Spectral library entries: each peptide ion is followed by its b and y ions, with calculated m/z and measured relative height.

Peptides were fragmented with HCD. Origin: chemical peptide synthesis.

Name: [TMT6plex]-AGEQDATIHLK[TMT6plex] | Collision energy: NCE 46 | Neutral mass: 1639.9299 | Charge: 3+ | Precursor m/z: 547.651
mz|abundance|Ion
301.207|18.0|b1+
313.713|17.0|y3++
358.229|21.0|b2+
376.276|81.0|y1+
487.271|51.0|b3+
489.360|82.0|y2+
615.330|19.0|b4+
626.419|27.0|y3+
633.338|2.0|b10++
730.357|100.0|b5+
739.503|3.0|y4+
801.394|27.0|b6+
902.442|18.0|b7+
1015.526|2.0|b8+

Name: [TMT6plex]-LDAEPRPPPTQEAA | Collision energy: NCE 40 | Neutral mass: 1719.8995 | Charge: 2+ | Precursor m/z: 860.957
mz|abundance|Ion
161.092|5.0|y2+
343.254|28.0|b1+
418.193|1.0|y4+
458.281|100.0|b2+
504.787|2.0|b7++
529.318|35.0|b3+
601.840|2.0|b9++
616.294|10.0|y6+
652.364|3.0|b10++
658.361|95.0|b4+
713.346|59.0|y7+
716.393|6.0|b11++
755.414|7.0|b5+
780.915|11.0|b12++
810.399|70.0|y8+
816.433|3.0|b13++
911.515|6.0|b6+
966.500|2.0|y9+
1063.553|77.0|y10+
1192.596|6.0|y11+
1263.633|30.0|y12+
1378.660|10.0|y13+

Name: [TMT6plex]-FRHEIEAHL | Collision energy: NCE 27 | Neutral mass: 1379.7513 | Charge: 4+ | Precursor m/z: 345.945
mz|abundance|Ion
132.102|12.0|y1+
224.138|9.0|b3+++
267.152|9.0|b4+++
267.173|14.0|b2++
269.161|32.0|y2+
304.847|3.0|b5+++
335.703|67.0|b3++
340.198|15.0|y3+
347.861|3.0|b6+++
377.239|2.0|b1+
400.224|100.0|b4++
417.226|2.0|b8+++
456.766|12.0|b5++
469.241|27.0|y4+
521.288|56.0|b6++
533.340|23.0|b2+
556.806|35.0|b7++
582.325|3.0|y5+
711.367|1.0|y6+

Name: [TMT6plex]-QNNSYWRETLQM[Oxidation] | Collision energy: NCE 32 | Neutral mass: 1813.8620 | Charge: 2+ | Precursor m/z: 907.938
mz|abundance|Ion
166.053|10.0|y1+
294.112|10.0|y2+
358.229|40.0|b1+
472.272|15.0|b2+
586.315|10.0|b3+
589.799|15.0|b7++
654.320|15.0|b8++
673.347|15.0|b4+
704.844|20.0|b9++
761.386|30.0|b10++
825.415|100.0|b11++
836.410|25.0|b5+
1022.489|10.0|b6+